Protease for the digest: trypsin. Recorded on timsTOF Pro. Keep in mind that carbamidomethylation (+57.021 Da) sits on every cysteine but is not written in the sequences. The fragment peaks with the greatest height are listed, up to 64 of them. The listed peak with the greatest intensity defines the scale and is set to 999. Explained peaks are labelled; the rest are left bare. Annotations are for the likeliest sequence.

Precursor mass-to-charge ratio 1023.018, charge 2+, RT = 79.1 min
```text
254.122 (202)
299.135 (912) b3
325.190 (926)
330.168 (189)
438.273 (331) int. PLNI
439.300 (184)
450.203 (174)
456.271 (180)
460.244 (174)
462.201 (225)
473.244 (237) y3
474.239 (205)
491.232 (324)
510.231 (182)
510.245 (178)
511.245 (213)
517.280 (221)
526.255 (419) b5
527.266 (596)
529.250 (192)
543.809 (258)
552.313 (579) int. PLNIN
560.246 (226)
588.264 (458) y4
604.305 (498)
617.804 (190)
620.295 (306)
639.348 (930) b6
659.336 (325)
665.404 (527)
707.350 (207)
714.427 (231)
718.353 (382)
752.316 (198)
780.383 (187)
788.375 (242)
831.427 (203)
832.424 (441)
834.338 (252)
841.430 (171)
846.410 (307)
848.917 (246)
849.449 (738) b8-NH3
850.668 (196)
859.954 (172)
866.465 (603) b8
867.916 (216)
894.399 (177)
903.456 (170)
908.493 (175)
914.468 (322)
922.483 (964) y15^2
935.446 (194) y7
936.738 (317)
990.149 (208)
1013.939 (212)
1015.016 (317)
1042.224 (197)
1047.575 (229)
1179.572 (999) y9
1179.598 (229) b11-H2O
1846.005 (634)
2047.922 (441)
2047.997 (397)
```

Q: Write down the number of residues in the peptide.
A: Residues: 17.

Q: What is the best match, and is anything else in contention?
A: SNPLNINLPFSFIDYYK (confidence 99%)

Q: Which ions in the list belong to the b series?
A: b3, b5, b6 and b8.

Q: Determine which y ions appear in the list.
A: y3, y4, y7, y9 and y15.

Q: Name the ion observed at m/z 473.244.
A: m/z 473.244: y3, the last 3 residues (YYK), charge 1+.

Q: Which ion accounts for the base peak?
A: The peak at m/z 1179.572 is y9: the last 9 residues (PFSFIDYYK), charge 1+.